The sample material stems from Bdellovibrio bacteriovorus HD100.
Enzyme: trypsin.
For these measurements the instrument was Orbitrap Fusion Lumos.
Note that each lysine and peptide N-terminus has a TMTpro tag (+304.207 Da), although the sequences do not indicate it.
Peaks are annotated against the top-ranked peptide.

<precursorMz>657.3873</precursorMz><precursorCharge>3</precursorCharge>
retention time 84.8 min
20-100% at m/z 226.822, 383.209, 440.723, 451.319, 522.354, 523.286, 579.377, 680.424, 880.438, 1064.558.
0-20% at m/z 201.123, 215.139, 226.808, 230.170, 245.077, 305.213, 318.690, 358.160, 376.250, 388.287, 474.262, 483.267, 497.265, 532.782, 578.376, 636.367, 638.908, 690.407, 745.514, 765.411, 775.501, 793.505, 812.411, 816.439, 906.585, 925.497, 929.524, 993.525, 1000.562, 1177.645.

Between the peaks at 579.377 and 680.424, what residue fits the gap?
Subtraction gives 101.047, which matches the residue mass of threonine (T) (101.048).

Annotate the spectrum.
b5 880.438, y3 579.377, b7 1064.558, y4 680.424, y1 451.319, b2 523.286, y2 522.354, b3 636.367, y5 793.505, b4 765.411, b6 993.525, int. LED 358.160, b5-CH4SO 816.439, b7-CH4SO 1000.562, y5-H2O 775.501, b1 376.250, b8 1177.645, b6-CH4SO 929.524, int. ED 245.077, whole tag 305.213, int. LT 215.139, y6 906.585

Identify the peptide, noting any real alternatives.
AM[Oxidation]LEDIAILTGAK
Certainty: secure

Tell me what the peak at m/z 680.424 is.
The peak at m/z 680.424 comes from y4, that is, the last 4 residues (TGAK), charge 1+.

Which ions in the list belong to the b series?
b1, b2, b3, b4, b5, b6, b7 and b8.